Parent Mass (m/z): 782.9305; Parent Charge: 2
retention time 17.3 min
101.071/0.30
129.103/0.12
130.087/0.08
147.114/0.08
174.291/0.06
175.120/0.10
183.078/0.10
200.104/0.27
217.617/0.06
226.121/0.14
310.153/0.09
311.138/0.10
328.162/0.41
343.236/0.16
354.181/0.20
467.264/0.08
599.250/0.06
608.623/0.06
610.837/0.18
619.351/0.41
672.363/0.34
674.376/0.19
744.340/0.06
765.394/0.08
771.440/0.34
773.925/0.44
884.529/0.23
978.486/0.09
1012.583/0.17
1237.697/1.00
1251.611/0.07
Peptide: QAQPQQIVGNSAPVK
Reliability: 0.99
Elemental formula: C67H113N21O22
Monoisotopic mass: 1563.8369 Da
Matched intensity: 90%
Bond coverage: 8 of 14
Observed mass: 1563.846 Da
Order not fixed by the main ion series: Q1-A2, P4-Q5, G9-A12, P13-V14
Identified fragments: a1 = 101.071, y1-H2O = 129.103, y1-NH3 = 130.087, y1 = 147.114, b2-NH3 = 183.078, b2 = 200.104, int QP = 226.121, b3-H2O = 310.153, b3-NH3 = 311.138, b3 = 328.162, y3 = 343.236, int QPQ = 354.181, int PQQI = 467.264, y12-NH3²⁺ = 610.837, y12²⁺ = 619.351, y7 = 672.363, y13-H2O²⁺ = 674.376, y8 = 771.440, prec-H2O²⁺ = 773.925, y9 = 884.529, y10 = 1012.583, y12 = 1237.697

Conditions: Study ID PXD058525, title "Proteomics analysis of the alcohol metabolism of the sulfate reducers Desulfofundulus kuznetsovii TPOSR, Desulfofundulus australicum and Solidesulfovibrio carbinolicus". Mid-exponential cells pelleted, sonicated, reduced (DTT), urea-denatured, acrylamide-alkylated, protein aggregation capture on magnetic beads, on-bead trypsin digestion, C8 cleanup; label-free nLC-MS/MS on Orbitrap Exploris 480. The sample: material: cells; genotype: wild type; treatment: electron donor: methanol; dose: 20 mM; medium: sulfate basal medium with cobalt and vitamin B12; time: mid-exponential phase. Protease used: trypsin. Instrument and fragmentation method: Orbitrap Exploris 480, HCD.